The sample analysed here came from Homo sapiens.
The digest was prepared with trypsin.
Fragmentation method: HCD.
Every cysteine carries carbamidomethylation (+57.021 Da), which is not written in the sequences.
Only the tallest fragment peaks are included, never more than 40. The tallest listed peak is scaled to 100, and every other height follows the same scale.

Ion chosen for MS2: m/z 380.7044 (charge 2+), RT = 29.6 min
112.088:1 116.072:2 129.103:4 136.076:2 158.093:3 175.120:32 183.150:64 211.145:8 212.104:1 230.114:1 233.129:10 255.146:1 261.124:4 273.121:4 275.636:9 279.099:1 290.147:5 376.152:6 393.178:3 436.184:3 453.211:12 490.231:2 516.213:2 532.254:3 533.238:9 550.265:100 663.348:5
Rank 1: PLPYDR
Confidence: 99%
Close rivals: nothing close
Chemical formula: C35H53N9O10 | Theoretical neutral mass: 759.3915 Da | Precursor error: +3.6 ppm | Cleavages seen: 5 of 5 | Protein's organism: Homo sapiens | Stretches of unproven order: none
Ion assignments: 175.120 = y(1); 290.147 = y(2); 453.211 = y(3); 550.265 = y(4); 275.636 = y(4)^2; 663.348 = y(5); 211.145 = b(2); 158.093 = y(1)-17; 273.121 = y(2)-17; 436.184 = y(3)-17; 532.254 = y(4)-18; 533.238 = y(4)-17; 183.150 = a(2); 233.129 = int. PY-28; 261.124 = int. PY; 279.099 = int. YD; 376.152 = int. PYD; 112.088 = immonium R-17; 136.076 = immonium Y